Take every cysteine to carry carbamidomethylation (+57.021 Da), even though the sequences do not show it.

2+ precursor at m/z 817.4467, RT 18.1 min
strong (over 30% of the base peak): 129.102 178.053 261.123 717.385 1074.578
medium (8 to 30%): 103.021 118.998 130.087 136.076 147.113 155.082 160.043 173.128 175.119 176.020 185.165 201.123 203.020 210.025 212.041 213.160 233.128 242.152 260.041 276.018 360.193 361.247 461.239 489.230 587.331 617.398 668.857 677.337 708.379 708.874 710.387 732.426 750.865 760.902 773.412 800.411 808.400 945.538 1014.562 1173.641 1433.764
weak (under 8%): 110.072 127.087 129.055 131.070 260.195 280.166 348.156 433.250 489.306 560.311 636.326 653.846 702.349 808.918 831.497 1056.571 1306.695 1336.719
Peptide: LSPYVENVDKQTLK
Estimated confidence: 99%
Modified residues: none
Cleavages seen: 13 of 13
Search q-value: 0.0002
Precursor neutral mass: 1632.879 Da
Order taken from the database: none
Peak assignments:
y1 147.113
y2 260.195
y3 361.247
y4 489.306
y5 617.398
y6 732.426
y7 831.497
y8 945.538
y9 1074.578
y10 1173.641
y10(2+) 587.331
y11 1336.719
y11(2+) 668.857
y12 1433.764
y12(2+) 717.385
y13(2+) 760.902
b2 201.123
b4 461.239
b5 560.311
y1-18 129.102
y1-17 130.087
y9-18 1056.571
y12-18(2+) 708.379
y12-17(2+) 708.874
b3-18 280.166
a2 173.128
parent-17(2+) 808.918
internal PY-28 233.128
internal PY 261.123
internal SPY 348.156
internal PYV 360.193
internal PYVENV 702.349
immonium Y 136.076

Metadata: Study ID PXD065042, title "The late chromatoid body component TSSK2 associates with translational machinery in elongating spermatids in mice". Biological source: Mus musculus. Testis lysate in 1% Triton X-100; co-IP with anti-TSSK2 or mouse IgG on Protein G Dynabeads; on-bead digestion; nano-LC C18 40 min gradient; Q Exactive HF DDA top-10 HCD; Mascot/Proteome Discoverer search. Conditions of this sample: strain: C57BL/6; material: testis lysate; treatment: anti-TSSK2 immunoprecipitation; extract: co-immunoprecipitation on Protein G beads. Digestion was done with trypsin. Precursors were fragmented using HCD; instrument: Q Exactive HF.